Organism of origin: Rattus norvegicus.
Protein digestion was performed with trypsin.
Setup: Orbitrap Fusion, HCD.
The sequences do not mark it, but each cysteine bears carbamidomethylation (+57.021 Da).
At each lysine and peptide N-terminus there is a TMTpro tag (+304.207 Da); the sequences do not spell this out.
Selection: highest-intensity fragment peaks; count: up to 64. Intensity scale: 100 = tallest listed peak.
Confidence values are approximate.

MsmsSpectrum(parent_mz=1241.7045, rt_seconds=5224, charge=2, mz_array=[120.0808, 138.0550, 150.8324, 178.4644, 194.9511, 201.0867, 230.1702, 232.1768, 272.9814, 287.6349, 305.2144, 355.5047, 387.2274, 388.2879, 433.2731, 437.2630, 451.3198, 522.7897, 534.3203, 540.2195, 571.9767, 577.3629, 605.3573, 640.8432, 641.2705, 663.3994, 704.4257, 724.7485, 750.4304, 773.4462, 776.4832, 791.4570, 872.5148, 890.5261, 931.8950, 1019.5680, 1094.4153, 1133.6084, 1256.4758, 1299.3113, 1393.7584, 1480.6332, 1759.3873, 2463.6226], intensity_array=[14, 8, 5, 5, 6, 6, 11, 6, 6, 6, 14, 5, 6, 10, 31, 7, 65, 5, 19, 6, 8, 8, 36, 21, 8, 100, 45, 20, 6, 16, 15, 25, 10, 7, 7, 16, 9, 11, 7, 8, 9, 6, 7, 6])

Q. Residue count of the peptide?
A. Length: 17 residues.

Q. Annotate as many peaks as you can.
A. 120.08 imm F | 201.09 int AE | 305.21 intact tag | 433.27 b1+ | 451.32 y1+ | 534.32 b2+ | 577.36 a3+ | 605.36 b3+ | 663.40 y3+ | 704.43 b4+ | 773.45 b5-H2O+ | 776.48 y4+ | 791.46 b5+ | 872.51 b6-H2O+ | 890.53 b6+ | 1019.57 b7+ | 1133.61 b8+ | 1393.76 b10+

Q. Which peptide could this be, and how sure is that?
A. QTAVSVENFIAELLPDK (confidence 0.99)

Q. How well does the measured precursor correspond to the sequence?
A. m/z calculated: 1241.7061. Resulting error: -1.3 ppm.

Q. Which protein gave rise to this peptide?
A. Protein PRRC1 (Prrc1, Q3T1I4), residues 324 to 340.

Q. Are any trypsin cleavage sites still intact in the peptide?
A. Missed cleavages: none.

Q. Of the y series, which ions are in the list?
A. y1, y3 and y4.